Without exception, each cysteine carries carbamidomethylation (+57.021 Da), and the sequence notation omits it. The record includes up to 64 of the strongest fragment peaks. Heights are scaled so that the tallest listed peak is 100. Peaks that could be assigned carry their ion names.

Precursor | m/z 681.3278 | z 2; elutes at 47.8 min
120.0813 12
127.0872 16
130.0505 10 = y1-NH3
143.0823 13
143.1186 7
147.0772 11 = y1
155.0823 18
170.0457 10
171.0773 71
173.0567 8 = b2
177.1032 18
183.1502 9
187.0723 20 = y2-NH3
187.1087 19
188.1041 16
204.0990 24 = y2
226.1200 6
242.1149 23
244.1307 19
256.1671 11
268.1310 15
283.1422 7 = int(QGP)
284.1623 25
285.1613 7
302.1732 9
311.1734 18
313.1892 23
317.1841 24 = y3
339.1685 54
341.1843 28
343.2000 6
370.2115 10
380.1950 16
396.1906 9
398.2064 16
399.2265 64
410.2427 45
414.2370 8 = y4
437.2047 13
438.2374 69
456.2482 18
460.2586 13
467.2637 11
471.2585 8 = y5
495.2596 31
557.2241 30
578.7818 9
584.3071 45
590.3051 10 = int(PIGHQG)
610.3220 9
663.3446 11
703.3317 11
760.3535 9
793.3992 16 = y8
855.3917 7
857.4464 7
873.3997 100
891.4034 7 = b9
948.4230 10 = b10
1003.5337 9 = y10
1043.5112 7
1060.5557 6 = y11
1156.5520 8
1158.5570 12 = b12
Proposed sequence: GDEGPIGHQGPIGQ, 0.99
Modifications: none
Formula: C57H88N18O21
Calculated mass: 1360.6371 Da
Mass error: +2.9 ppm
Bond coverage: 9 of 13
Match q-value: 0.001
Species: Homo sapiens

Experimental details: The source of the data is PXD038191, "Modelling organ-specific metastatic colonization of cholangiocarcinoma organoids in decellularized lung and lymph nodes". Derived from Homo sapiens. Experimental condition: material: decellularized lung tissue. Proteins were proteolysed with trypsin. Precursors were fragmented using HCD; instrument: Orbitrap Fusion Lumos.